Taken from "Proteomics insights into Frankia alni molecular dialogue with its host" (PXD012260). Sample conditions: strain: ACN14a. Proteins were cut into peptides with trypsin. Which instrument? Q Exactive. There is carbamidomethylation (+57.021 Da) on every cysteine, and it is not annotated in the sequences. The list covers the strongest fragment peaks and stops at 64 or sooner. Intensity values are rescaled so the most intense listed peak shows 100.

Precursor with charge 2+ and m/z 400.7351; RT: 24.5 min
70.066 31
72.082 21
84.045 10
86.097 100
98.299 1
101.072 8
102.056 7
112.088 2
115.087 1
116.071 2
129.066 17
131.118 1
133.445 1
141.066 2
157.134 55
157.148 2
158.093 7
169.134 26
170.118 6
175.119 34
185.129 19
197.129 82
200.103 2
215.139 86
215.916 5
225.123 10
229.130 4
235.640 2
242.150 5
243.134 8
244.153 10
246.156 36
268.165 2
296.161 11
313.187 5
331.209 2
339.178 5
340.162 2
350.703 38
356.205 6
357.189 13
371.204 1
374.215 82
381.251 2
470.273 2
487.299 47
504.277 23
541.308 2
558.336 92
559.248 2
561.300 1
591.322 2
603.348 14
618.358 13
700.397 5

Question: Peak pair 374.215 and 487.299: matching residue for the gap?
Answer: For a gap of 113.084, the match is leucine or isoleucine (L/I), with residue mass 113.084.

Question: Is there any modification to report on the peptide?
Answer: Negative.

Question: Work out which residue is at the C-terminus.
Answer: Arginine, written R.

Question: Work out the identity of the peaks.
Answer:
- y1, 175.119
- y2, 246.156
- y3, 374.215
- y4, 487.299
- y4^2+, 244.153
- y5, 558.336
- b2, 243.134
- y1-NH3, 158.093
- y2-NH3, 229.130
- y3-H2O, 356.205
- y3-NH3, 357.189
- y4-NH3, 470.273
- y4-NH3^2+, 235.640
- y5-NH3, 541.308
- b2-H2O, 225.123
- b3-H2O, 296.161
- a1, 102.056
- a2, 215.139
- internal IA-CO, 157.134
- internal IA, 185.129
- internal QA, 200.103
- internal LQ, 242.150
- internal ALQ, 313.187
- Imm-E-H2O, 84.045
- Imm-L/I, 86.097
- Imm-Q, 101.072
- Imm-R-NH3, 112.088

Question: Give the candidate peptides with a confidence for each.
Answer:
#1 EIALQAR (0.99)

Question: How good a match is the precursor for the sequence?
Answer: theoretical_mz=400.7349; error=+0.6 ppm.